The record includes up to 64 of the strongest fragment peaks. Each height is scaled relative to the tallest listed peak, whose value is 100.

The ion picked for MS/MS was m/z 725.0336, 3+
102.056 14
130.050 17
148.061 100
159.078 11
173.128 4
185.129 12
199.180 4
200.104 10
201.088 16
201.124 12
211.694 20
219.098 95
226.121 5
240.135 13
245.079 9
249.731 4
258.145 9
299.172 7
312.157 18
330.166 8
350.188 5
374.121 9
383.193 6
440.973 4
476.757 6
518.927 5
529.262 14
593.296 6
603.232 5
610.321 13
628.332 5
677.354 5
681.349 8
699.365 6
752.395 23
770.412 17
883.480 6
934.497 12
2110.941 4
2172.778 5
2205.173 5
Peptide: ESIAQVAAISAADEEVGSLIAE
Confidence: 0.90
Formula: C92H153N23O37 | Precursor mass error: -0.4 ppm | Share of listed intensity explained: 83% | Bond coverage: 8 of 21 | Precursor neutral mass: 2172.079 Da | Peptide ends: one end was not made by the enzyme | Residues the ladder does not order: E1-I3, A4-Q5, S10-I20
Peak labels: y1+ = 148.061; y2+ = 219.098; b3+ = 330.166; b5+ = 529.262; b6+ = 628.332; b7+ = 699.365; b8+ = 770.412; b9+ = 883.480; y1-H2O+ = 130.050; y2-H2O+ = 201.088; b3-H2O+ = 312.157; b4-H2O+ = 383.193; b6-H2O+ = 610.321; b7-H2O+ = 681.349; b8-H2O+ = 752.395; a1+ = 102.056; int SA = 159.078; int SI-CO = 173.128; int IA = 185.129; int AQ = 200.104; int SI = 201.124; int GSL-H2O = 240.135; int DE = 245.079; int GSL = 258.145; int AQV = 299.172; int DEE = 374.121

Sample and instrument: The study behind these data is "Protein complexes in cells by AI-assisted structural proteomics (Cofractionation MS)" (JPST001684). In terms of species, the sample is from Bacillus subtilis subsp. subtilis str. 168. Sample details: strain: 168. Enzymatic digestion was performed using trypsin. Instrument used: Q Exactive.